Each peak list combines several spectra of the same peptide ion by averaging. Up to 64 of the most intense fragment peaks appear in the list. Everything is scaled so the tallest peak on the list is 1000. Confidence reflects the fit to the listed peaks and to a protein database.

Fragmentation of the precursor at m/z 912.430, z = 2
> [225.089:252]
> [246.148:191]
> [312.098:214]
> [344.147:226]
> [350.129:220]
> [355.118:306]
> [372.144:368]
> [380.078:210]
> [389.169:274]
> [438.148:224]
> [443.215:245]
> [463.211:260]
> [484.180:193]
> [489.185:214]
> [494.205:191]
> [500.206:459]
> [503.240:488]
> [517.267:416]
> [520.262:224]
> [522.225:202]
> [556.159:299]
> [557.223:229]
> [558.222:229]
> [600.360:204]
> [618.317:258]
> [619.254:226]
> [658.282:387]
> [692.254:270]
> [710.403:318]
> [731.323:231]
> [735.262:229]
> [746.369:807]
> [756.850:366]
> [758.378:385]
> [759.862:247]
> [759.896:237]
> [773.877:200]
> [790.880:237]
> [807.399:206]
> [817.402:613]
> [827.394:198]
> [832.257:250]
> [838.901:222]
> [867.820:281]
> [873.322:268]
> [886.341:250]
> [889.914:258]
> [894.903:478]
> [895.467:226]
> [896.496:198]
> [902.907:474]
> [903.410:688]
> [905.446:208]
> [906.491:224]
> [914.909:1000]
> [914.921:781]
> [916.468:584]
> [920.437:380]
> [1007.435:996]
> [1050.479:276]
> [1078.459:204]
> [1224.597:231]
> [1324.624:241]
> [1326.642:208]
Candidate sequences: {"DGAQQTGSYVAQTAEAAR": 0.99}
Modifications: none
Chemical formula: C74H118N24O30
Monoisotopic mass: 1822.8446 Da
Bond coverage: 10 of 17
Fragment matches: 246.15 [y2] | 517.27 [y5] | 618.32 [y6] | 746.37 [y7] | 817.40 [y8] | 916.47 [y9] | 1324.62 [y13] | 790.88 [y15^2] | 372.14 [b4] | 500.21 [b5] | 658.28 [b7] | 1007.44 [b10] | 1078.46 [b11] | 355.12 [b4-NH3] | 344.15 [a4] | 1050.48 [a11] | 903.41 [precursor-H2O^2]

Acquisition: The sample is from Zea mays. Method used for fragmentation: CID.